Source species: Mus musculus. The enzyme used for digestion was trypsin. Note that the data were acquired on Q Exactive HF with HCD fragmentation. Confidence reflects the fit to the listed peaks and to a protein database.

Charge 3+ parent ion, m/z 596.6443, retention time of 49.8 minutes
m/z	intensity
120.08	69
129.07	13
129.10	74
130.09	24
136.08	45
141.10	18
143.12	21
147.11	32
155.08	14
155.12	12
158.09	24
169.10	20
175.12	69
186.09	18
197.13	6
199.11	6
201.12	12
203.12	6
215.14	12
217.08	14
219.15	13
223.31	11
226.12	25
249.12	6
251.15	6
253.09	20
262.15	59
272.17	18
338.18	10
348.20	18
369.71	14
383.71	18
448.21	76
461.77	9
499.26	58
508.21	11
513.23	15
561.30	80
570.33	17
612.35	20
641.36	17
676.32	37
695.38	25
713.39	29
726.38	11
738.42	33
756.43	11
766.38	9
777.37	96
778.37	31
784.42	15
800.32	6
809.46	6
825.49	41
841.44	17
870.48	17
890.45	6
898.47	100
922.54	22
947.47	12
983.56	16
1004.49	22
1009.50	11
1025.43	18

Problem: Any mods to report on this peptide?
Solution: No, there is none to report.

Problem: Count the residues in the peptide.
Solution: 17 residues in total.

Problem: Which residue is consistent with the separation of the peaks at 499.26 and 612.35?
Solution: Gap of 113.09 observed, consistent with residue mass 113.08 for leucine or isoleucine (L/I).

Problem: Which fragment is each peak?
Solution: [(175.12, "y1"), (448.21, "y4"), (561.30, "y5"), (676.32, "y6"), (777.37, "y7"), (890.45, "y8"), (947.47, "y9"), (1004.49, "y10"), (499.26, "b4"), (612.35, "b5"), (713.39, "b6"), (784.42, "b7"), (841.44, "b8"), (898.47, "b9"), (158.09, "y1-NH3"), (120.08, "b2-NH3²⁺"), (695.38, "b6-H2O"), (348.20, "b6-H2O²⁺"), (383.71, "b7-H2O²⁺"), (756.43, "a7"), (870.48, "a9"), (129.07, "internal AG"), (186.09, "internal AGG"), (197.13, "internal LT-H2O"), (215.14, "internal LT"), (217.08, "internal TD")]

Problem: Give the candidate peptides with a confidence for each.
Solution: RVQDLTAGGITDIGSER
Conf.: 0.99

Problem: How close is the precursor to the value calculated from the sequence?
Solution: Calculated m/z: 596.6464; error: -3.5 ppm.

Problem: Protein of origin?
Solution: Alpha-taxilin (Txlna, Q6PAM1), residues 484 to 500.